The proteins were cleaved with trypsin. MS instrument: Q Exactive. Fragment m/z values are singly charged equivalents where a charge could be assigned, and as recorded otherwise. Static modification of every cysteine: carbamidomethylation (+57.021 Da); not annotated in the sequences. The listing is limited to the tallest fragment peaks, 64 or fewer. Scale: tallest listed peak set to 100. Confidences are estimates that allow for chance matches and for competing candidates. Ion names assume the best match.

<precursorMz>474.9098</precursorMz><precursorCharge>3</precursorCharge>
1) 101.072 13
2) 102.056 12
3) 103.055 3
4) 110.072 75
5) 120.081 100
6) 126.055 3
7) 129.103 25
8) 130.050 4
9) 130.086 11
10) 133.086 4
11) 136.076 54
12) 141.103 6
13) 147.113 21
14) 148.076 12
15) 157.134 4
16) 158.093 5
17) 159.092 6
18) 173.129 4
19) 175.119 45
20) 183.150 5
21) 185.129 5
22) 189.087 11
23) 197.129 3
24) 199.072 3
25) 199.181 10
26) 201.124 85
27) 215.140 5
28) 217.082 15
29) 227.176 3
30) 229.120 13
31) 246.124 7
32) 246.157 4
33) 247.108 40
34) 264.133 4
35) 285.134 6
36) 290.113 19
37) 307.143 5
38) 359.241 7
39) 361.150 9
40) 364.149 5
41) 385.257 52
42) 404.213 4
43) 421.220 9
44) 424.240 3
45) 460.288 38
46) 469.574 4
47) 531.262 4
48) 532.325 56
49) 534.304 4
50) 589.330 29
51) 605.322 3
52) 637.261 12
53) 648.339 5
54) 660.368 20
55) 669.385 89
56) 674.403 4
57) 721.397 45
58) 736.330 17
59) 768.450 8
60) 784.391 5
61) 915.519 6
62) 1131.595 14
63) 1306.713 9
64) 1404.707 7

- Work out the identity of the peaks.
  101.072 (a1) | 102.056 (immonium E) | 110.072 (immonium H) | 120.081 (immonium F) | 136.076 (immonium Y) | 158.093 (y1-NH3) | 175.119 (y1) | 189.087 (int(SE-CO)) | 199.072 (int(SE-H2O)) | 217.082 (int(SE)) | 264.133 (a2) | 285.134 (int(HF)) | 361.150 (b3-H2O) | 364.149 (int(SEF)) | 385.257 (y3) | 532.325 (y4) | 637.261 (b5-H2O) | 669.385 (y5) | 736.330 (b6-H2O) | 768.450 (y6) | 915.519 (y7) | 1131.595 (y9)

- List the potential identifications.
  {"QYSEFVHFPIR": "secure"}